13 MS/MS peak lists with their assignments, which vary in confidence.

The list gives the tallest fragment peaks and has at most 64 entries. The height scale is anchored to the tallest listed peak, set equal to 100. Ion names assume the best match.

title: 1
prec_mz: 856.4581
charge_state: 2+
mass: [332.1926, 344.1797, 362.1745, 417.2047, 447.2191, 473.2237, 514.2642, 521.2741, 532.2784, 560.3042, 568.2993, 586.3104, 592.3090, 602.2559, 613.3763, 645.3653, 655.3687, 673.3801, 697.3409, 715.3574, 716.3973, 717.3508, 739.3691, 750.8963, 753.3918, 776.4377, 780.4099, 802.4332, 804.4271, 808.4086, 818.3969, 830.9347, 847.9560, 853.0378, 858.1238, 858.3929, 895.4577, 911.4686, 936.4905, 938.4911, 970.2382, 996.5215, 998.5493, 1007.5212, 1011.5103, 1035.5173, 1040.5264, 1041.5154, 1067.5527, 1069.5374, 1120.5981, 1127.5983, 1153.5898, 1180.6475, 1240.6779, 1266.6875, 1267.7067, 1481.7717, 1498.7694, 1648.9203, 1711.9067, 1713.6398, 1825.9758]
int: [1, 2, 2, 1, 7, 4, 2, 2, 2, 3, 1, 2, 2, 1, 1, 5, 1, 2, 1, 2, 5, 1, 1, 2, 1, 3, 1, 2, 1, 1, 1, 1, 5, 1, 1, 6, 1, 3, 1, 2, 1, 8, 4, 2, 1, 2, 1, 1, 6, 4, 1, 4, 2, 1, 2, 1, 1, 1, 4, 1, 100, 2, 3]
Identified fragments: 521.27 = y4, 592.31 = y5 +A, 776.44 = y7 +AL, 996.52 = y9 +GY, 1067.55 = y10 +A, 1180.65 = y11 +I, 362.17 = b3 +PYT, 532.28 = b5 +VA, 645.37 = b6 +I, 716.40 = b7 +A, 936.49 = b9 +GY, 1007.52 = b10 +A, 1120.60 = b11 +L, 514.26 = b5-H2O, 847.96 = precursor-NH3++, 1711.91 = precursor
Candidates, best first:
1. PYTVAIAGYALALM(ox)NK (prob. 0.99)
Bond coverage: 8 of 15; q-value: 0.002

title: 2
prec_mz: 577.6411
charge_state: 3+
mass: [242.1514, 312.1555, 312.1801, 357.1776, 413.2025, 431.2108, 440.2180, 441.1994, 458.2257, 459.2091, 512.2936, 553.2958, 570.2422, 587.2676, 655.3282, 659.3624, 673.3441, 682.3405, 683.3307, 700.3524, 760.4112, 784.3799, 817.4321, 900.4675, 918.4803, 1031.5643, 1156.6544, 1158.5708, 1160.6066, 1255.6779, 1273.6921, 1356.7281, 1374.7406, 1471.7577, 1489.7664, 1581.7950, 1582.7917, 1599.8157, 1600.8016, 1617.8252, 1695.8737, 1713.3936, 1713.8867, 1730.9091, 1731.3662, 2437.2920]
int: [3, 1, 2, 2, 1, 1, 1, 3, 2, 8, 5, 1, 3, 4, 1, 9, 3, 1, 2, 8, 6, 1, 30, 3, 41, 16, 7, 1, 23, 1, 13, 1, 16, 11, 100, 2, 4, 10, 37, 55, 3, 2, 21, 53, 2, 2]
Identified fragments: 312.18 = y2 +HR, 512.29 = y3 +K(lac), 659.36 = y4 +F, 760.41 = y5 +T, 817.43 = y6 +G, 918.48 = y7 +T, 1031.56 = y8 +I, 1160.61 = y9 +E, 1273.69 = y10 +I, 1374.74 = y11 +T, 1489.77 = y12 +D, 1617.83 = y13 +Q, 242.15 = b2 +IQ, 357.18 = b3 +D, 458.23 = b4 +T, 700.35 = b6 +IE, 900.47 = y7-H2O, 1255.68 = y10-H2O, 1356.73 = y11-H2O, 1471.76 = y12-H2O, 1599.82 = y13-H2O, 1600.80 = y13-NH3, 440.22 = b4-H2O, 441.20 = b4-NH3, 553.30 = b5-H2O, 682.34 = b6-H2O, 683.33 = b6-NH3, 1730.91 = precursor, 459.21 = internal DTIE
Candidates, best first:
1. IQDTIEITGTFK(lac)HR (prob. 0.90)
Bond coverage: 12 of 13; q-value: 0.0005

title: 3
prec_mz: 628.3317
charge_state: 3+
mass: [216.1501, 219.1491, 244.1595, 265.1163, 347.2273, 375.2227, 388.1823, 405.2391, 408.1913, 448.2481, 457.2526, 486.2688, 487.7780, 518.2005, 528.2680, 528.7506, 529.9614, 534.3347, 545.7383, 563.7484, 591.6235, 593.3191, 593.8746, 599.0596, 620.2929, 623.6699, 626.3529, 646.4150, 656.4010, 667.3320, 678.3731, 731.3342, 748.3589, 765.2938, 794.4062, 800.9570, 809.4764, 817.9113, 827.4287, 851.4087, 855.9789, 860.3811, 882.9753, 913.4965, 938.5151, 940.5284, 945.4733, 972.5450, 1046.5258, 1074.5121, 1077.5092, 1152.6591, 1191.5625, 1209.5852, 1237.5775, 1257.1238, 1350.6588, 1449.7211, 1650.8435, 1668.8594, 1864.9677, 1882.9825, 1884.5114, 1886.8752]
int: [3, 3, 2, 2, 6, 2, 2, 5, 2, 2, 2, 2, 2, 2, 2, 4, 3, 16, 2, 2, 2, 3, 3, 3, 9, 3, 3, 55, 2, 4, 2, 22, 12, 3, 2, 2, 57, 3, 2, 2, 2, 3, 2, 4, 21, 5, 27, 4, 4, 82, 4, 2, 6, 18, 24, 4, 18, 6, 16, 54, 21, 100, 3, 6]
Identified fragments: 347.23 = y3 +SLK, 646.42 = y6 +IVS, 809.48 = y7 +Y, 405.24 = y7++, 938.52 = y8 +E, 1152.66 = y9 +K(hib), 1668.86 = y13, 731.33 = b6, 945.47 = b7 +K(hib), 1074.51 = b8 +E, 1237.58 = b9 +Y, 1350.66 = b10 +I, 1449.72 = b11 +V, 1650.84 = y13-H2O, 528.75 = b8-H2O++, 667.33 = b10-NH3++, 1209.59 = a9, 1882.98 = precursor
Candidates, best first:
1. TISHYEK(hib)EYIVSSLK (prob. 0.90)
Bond coverage: 8 of 14; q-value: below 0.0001

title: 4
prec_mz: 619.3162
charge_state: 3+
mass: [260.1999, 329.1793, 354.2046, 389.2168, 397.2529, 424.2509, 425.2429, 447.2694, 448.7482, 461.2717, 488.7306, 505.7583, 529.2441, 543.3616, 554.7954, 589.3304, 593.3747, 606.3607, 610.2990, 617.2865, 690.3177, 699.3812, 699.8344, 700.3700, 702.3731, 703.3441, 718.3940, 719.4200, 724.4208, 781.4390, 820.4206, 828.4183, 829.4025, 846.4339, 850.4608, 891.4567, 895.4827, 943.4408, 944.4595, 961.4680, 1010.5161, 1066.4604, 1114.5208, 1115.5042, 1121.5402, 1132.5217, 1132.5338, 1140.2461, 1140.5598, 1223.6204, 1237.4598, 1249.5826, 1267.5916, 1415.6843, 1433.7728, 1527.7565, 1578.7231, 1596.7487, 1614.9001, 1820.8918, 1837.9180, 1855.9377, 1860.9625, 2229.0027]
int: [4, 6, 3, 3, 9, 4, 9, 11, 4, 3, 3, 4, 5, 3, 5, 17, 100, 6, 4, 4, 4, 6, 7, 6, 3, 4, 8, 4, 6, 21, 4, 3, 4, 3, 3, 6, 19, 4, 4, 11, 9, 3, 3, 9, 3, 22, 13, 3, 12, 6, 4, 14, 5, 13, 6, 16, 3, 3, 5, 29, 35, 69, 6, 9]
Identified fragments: 260.20 = y2 +LK, 397.25 = y3 +H, 593.37 = y5 +PV, 724.42 = y6 +M, 781.44 = y7 +G, 895.48 = y8 +N, 1010.52 = y9 +D, 505.76 = y9++, 1267.59 = y11 +QE, 1527.76 = y13 +LF, 329.18 = b2 +QK(lac), 589.33 = b4 +LF, 846.43 = b6 +QE, 961.47 = b7 +D, 1132.52 = b9 +NG, 1596.75 = b13, 354.20 = y6-NH3++, 1121.54 = y10-H2O, 1249.58 = y11-H2O, 424.25 = b3-H2O, 425.24 = b3-NH3, 699.38 = b5-H2O, 700.37 = b5-NH3, 828.42 = b6-H2O, 829.40 = b6-NH3, 943.44 = b7-H2O, 529.24 = b8-H2O++, 1114.52 = b9-H2O, 1115.50 = b9-NH3, 1578.72 = b13-H2O, 1855.94 = precursor, 389.22 = internal LFQ, 447.27 = internal PVHL, 461.27 = internal K(lac)LF
Candidates, best first:
1. QK(lac)LFQEDNGMPVHLK (prob. 0.45)

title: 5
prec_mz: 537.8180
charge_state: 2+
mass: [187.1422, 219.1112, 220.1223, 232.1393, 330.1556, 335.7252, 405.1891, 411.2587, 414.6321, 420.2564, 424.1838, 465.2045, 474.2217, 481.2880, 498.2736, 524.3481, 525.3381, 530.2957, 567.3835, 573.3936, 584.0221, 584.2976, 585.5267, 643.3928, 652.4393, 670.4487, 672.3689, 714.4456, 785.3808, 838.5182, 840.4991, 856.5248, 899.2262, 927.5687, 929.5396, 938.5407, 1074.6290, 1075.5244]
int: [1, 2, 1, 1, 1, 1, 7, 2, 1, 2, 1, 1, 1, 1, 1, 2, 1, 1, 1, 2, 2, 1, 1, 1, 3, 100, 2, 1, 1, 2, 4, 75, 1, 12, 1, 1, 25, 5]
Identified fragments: 573.39 = y4, 670.45 = y5 +P, 335.73 = y5++, 856.52 = y6 +W, 927.57 = y7 +A, 219.11 = b2 +FA, 405.19 = b3 +W, 420.26 = y6-NH3++, 1074.63 = precursor, 411.26 = internal PK(lac)I
Candidates, best first:
1. FAWPK(lac)ILK (prob. 0.85)
Bond coverage: 4 of 7; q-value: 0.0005

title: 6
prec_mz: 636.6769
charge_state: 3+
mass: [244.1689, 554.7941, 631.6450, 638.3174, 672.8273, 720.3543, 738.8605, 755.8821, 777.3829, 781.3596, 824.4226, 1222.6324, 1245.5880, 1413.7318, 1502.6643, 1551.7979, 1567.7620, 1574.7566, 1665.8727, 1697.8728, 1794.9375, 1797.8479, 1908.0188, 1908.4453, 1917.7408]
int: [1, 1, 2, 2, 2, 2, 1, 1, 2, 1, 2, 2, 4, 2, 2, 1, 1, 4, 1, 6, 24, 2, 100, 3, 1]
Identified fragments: 244.17 = y2 +PK, 1413.73 = y11, 1697.87 = y14 +IGN, 1794.94 = y15 +P, 554.79 = b9++, 1222.63 = b10 +N, 1551.80 = b13 +ITD, 755.88 = y12-NH3++, 1567.76 = y13-NH3, 824.42 = b14-NH3++, 1908.02 = precursor
Candidates, best first:
1. LPIGNHFDK(hib)NITDIPK (prob. 0.35)

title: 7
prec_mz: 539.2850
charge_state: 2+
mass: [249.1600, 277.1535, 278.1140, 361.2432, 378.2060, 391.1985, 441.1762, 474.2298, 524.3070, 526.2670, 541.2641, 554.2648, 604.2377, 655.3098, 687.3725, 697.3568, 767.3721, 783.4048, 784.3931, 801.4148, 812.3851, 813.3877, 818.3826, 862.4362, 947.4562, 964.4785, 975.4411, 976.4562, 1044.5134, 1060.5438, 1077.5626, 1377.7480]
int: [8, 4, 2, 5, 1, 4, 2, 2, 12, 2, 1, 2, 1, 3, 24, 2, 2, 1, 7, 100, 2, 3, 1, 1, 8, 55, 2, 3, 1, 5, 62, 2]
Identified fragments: 361.24 = y2 +K(hib)K, 524.31 = y3 +Y, 687.37 = y4 +Y, 801.41 = y5 +N, 964.48 = y6 +Y, 277.15 = b2 +IY, 391.20 = b3 +N, 554.26 = b4 +Y, 784.39 = y5-NH3, 947.46 = y6-NH3, 474.23 = y6-NH3++, 249.16 = a2, 526.27 = a4, 1077.56 = precursor, 278.11 = internal YN, 378.21 = internal YK(hib), 441.18 = internal YNY, 541.26 = internal YYK(hib), 604.24 = internal YNYY, 655.31 = internal NYYK(hib)
Candidates, best first:
1. IYNYYK(hib)K (prob. 0.85)
Bond coverage: 5 of 6; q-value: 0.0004

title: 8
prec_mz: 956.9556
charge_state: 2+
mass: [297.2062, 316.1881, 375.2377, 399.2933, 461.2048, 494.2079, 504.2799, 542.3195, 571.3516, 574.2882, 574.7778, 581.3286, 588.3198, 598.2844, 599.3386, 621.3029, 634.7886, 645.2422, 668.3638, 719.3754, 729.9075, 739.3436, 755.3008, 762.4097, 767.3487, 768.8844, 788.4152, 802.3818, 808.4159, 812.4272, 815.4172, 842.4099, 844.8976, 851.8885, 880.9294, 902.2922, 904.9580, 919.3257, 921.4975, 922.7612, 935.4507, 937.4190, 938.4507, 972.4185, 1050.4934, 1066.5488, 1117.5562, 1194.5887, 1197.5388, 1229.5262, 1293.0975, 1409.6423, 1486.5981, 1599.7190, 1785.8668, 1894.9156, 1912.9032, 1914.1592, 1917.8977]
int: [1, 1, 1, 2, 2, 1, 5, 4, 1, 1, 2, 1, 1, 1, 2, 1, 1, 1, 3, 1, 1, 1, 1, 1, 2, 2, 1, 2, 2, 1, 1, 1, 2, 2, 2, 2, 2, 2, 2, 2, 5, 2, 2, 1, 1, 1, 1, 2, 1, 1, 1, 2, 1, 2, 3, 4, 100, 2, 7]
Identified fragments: 504.28 = y3 +DK(hib)R, 1486.60 = y12, 1599.72 = y13 +L, 542.32 = b5, 599.34 = b6 +G, 815.42 = b8 +SE, 1409.64 = b13, 581.33 = b6-H2O, 668.36 = b7-H2O, 1912.90 = precursor
Candidates, best first:
1. VTLLDGSEYGC(cam)DVDK(hib)R (prob. 0.40)

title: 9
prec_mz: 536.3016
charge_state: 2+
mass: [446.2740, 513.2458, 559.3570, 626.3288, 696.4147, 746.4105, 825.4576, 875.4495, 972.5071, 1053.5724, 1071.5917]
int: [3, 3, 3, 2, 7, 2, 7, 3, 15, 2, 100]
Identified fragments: 446.27 = y3 +GK(hib)R, 559.36 = y4 +I, 696.41 = y5 +H, 825.46 = y6 +E, 513.25 = b4, 626.33 = b5 +I, 1071.59 = precursor
Candidates, best first:
1. VFEHIGK(hib)R (prob. 0.85)
Bond coverage: 4 of 7; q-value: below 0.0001

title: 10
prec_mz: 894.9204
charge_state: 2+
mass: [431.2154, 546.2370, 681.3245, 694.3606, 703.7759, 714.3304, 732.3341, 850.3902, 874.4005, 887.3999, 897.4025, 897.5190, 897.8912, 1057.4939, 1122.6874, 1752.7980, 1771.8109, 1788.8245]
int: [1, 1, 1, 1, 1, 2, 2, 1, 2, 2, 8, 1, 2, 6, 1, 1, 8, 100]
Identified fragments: 694.36 = y5, 1057.49 = y8 +YEA, 431.22 = b3 +SK(hib)E, 546.24 = b4 +D, 732.33 = b6 +SV, 714.33 = b6-H2O, 1788.82 = precursor
Candidates, best first:
1. SK(hib)EDSVYEADLQYR (prob. 0.40)

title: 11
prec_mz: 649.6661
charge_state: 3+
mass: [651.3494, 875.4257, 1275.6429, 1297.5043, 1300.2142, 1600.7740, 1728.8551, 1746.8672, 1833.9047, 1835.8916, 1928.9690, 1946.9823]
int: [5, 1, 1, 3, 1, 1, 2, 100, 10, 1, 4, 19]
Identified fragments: 1746.87 = y13, 1833.90 = y14 +S, 1275.64 = y9-NH3, 1728.86 = y13-H2O, 1946.98 = precursor
Candidates, best first:
1. LSPEEVQK(hib)NYEHLFK (prob. 0.35)

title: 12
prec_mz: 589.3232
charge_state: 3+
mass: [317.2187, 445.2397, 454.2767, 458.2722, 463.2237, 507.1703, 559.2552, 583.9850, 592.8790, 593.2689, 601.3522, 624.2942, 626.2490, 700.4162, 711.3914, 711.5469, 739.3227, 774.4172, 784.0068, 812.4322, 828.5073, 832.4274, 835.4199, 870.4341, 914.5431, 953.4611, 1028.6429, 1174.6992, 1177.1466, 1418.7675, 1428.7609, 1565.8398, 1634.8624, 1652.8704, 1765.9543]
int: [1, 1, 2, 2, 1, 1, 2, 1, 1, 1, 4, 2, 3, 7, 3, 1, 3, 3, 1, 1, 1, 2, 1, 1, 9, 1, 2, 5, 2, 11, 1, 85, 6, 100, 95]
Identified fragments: 317.22 = y3 +GLK, 454.28 = y4 +H, 601.35 = y5 +F, 700.42 = y6 +V, 914.54 = y7 +K(hib), 1174.70 = y9 +FI, 1418.77 = y11 +DE, 1565.84 = y12 +F, 1652.87 = y13 +S, 463.22 = b4, 739.32 = b6 +EF, 774.42 = y12-H2O++, 1634.86 = y13-H2O, 1765.95 = precursor
Candidates, best first:
1. ISFDEFIK(hib)VFHGLK (prob. 0.90)
Bond coverage: 11 of 13; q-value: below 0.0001

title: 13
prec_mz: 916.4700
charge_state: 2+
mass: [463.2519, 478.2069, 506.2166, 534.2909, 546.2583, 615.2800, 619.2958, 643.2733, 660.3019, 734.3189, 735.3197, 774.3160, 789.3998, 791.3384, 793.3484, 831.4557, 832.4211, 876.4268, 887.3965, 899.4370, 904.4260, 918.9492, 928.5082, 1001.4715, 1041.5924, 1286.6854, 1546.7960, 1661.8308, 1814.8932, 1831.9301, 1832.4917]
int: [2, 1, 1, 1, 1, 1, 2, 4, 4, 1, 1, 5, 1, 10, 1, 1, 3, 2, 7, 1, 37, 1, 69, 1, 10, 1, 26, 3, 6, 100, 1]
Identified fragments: 463.25 = y5, 534.29 = y6 +A, 831.46 = y8 +PK(lac), 928.51 = y9 +P, 1041.59 = y10 +L, 1286.69 = y12 +NM, 1546.80 = y14 +PY, 1661.83 = y15 +D, 546.26 = b5, 660.30 = b6 +N, 791.34 = b7 +M, 904.43 = b8 +L, 1001.47 = b9 +P, 643.27 = b6-NH3, 774.32 = b7-NH3, 887.40 = b8-NH3, 876.43 = a8, 1831.93 = precursor, 619.30 = internal PYNML
Candidates, best first:
1. GLDPYNMLPPK(lac)AASGTK (prob. 0.90)
Bond coverage: 9 of 16; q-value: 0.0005

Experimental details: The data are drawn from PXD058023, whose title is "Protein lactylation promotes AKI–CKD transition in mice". Species sampled: Mus musculus. Proteolytic enzyme: trypsin. Spectra were acquired on timsTOF Pro. These are deconvoluted peaks, so an ion of higher charge, the precursor included, can appear at its 1+ m/z.